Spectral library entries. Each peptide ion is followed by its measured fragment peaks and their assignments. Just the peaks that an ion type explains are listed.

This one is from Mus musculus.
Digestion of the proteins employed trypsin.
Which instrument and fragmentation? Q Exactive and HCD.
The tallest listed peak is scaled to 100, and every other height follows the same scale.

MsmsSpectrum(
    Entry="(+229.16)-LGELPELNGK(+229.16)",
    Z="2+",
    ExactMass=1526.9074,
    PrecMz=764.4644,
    masses=[102.056,199.108,227.103,230.171,315.260,343.255,372.281,376.276,400.276,433.298,454.231,501.325,529.319,547.341,614.408,642.403,660.426,755.952,756.448,840.504,868.501,886.520,981.584,999.610,1095.623,1185.665],
    heights=[4,3,4,100,16,20,2,19,10,14,2,13,54,10,7,20,11,2,3,2,8,30,2,5,2,5],
    label=["imm(E)","PE-CO internal","PE internal","tag ion","a1","b1","a2","y1","b2","y2","PELN internal","a3","b3","y3","a4","b4","y4","prec-NH3++","prec-NH3++ iso1","a6","b6","y6","b7","y7","b8","y9"]
)
Confidence: almost certain

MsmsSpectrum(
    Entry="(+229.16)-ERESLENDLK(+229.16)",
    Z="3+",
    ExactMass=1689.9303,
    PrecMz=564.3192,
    masses=[102.056,173.128,201.124,230.077,230.171,258.161,314.170,322.682,331.218,357.193,359.214,366.198,376.276,422.741,487.262,489.361,498.288,544.282,544.785,558.647,592.788,593.287,601.797,604.388,627.331,666.869,701.402,714.363,718.431,731.391,816.477,827.448,830.451,844.472,847.473,956.488,973.512,1087.557,1185.560,1202.588,1203.592],
    heights=[23,5,10,4,77,11,5,10,6,7,12,10,86,9,27,100,8,11,12,15,4,12,70,20,21,5,8,40,18,5,7,12,5,4,6,8,5,4,5,14,17],
    label=["imm(E)","SL-CO internal","SL internal","ND internal","tag ion","b2++","b3-NH3++","b3++","a1","b4-H2O++","b1","b4++","y1","b5++","b6++","y2","b2-NH3","b7++","b7++ iso1","prec-NH3+++","b8-H2O++","b8-NH3++","b8++","y3","b3-NH3","y9++","y4-NH3","b4-NH3","y4","b4","a5","b5-NH3","y5-NH3","b5","y5","b6-NH3","b6","b7","b8-NH3","b8","b8 iso1"]
)
Confidence: almost certain

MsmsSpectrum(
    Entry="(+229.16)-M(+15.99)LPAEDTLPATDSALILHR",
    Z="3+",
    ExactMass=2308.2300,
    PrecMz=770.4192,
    masses=[102.056,110.072,158.093,175.119,230.171,252.134,270.145,272.162,295.152,298.140,312.178,377.206,385.172,408.235,413.167,425.263,426.292,462.295,490.290,538.347,594.382,630.384,651.431,658.380,722.468,787.422,809.500,838.451,902.450,924.527,925.531,939.500,985.487,986.490,1003.496,1025.578,1026.580,1052.587,1096.611,1097.615,1193.665,1194.669],
    heights=[13,19,5,56,35,7,15,4,7,18,18,40,16,4,18,26,30,13,100,18,20,4,19,47,12,19,35,21,18,12,13,10,12,12,9,19,22,4,10,11,20,29],
    label=["imm(E)","imm(H)","y1-NH3","y1","tag ion","PAT-H2O internal","PAT internal","SAL internal","y2-NH3","PAE internal","y2","b1","PATD internal","y3-NH3","PAED internal","y3","b2-CH4SO","a2","b2","y4","b4-CH4SO","a4","y5","b4","y6","b5","y7","b6-CH4SO","b6","y8","y8 iso1","b7-CH4SO","b7-H2O","b7-H2O iso1","b7","y9","y9 iso1","b8-CH4SO","y10","y10 iso1","y11","y11 iso1"]
)
Confidence: almost certain

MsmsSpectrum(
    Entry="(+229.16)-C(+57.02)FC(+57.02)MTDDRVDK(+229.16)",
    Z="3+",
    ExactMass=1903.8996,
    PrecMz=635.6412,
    masses=[104.053,120.081,133.043,230.171,362.206,365.225,371.205,373.740,376.276,390.201,422.740,431.254,486.231,491.303,509.275,537.270,590.374,669.305,697.301,765.325,828.342,929.386,1044.416,1159.443],
    heights=[2,3,3,100,6,3,4,24,45,12,2,36,5,12,4,6,8,3,8,3,4,2,9,3],
    label=["imm(M)","imm(F)","imm(C(cam))","tag ion","a1","y4-NH3++","DRV internal","y4++","y1","b1","y5-NH3++","y5++","DDRV internal","y2","a2","b2","y3","a3","b3","b10++","b4","b5","b6","b7"]
)
Confidence: almost certain

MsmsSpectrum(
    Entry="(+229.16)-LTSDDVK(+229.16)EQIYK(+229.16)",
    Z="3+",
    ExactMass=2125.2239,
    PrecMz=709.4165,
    masses=[136.076,230.171,315.260,343.255,376.276,426.292,444.302,487.310,531.336,539.340,609.363,633.895,646.362,652.424,673.882,683.430,703.409,703.746,714.437,737.913,740.944,761.389,763.459,780.482,794.454,860.460,875.986,883.986,891.516,892.500,909.528],
    heights=[4,100,16,21,28,1,6,1,3,26,6,4,20,9,10,25,3,5,1,12,9,30,3,7,4,6,3,2,3,8,7],
    label=["imm(Y)","tag ion","a1","b1","y1","b2-H2O","b2","K(+229.16)E internal","b3","y2","b7++","y6++","b4","y3","b8++","y7++","prec-H2O+++","prec-NH3+++","VK(+229.16)EQ internal","b9++","y8++","b5","y4-NH3","y4","b10++","b6","b11++","y11-NH3++","y5-H2O","y11++","y5"]
)
Confidence: almost certain